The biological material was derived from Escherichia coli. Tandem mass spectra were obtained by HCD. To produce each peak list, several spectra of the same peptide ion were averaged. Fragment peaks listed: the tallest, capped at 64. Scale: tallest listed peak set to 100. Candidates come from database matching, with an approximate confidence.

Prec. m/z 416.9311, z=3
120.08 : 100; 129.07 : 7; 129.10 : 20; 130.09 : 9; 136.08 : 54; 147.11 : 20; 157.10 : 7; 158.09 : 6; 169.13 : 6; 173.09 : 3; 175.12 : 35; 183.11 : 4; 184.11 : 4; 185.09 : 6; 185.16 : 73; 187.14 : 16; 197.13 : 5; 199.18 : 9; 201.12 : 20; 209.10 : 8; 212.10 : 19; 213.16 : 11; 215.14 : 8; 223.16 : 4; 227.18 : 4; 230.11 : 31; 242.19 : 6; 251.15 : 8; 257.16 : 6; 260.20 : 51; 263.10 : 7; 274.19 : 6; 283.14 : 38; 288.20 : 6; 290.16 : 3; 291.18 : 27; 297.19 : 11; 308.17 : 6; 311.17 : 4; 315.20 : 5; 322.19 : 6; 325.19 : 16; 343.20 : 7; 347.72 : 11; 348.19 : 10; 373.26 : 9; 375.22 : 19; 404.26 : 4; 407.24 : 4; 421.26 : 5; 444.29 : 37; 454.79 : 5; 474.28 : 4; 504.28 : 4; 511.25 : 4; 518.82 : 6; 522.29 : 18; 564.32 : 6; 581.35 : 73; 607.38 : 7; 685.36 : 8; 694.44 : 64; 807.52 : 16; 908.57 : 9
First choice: LVGATILHAVVR
How sure: very high, 99%
Mods: none
Chemical formula: C57H101N17O14
Share of listed intensity explained: 48%
Cleavages seen: 9 of 11
From protein: Formamidopyrimidine-DNA glycosylase (mutM, P05523)
Taxon: Escherichia coli
Order taken from the database: L1-V2, G3-A4
Peaks accounted for: 175.12 -> y_1, 274.19 -> y_2, 373.26 -> y_3, 444.29 -> y_4, 581.35 -> y_5, 291.18 -> y_5^2+, 694.44 -> y_6, 347.72 -> y_6^2+, 807.52 -> y_7, 404.26 -> y_7^2+, 908.57 -> y_8, 454.79 -> y_8^2+, 518.82 -> y_10^2+, 213.16 -> b_2, 158.09 -> y_1-NH3, 257.16 -> y_2-NH3, 564.32 -> y_5-NH3, 185.16 -> a_2, 242.19 -> a_3, 212.10 -> int. GAT-H2O, 230.11 -> int. GAT, 308.17 -> int. HAV, 322.19 -> int. LHA, 343.20 -> int. GATI, 407.24 -> int. HAVV, 421.26 -> int. LHAV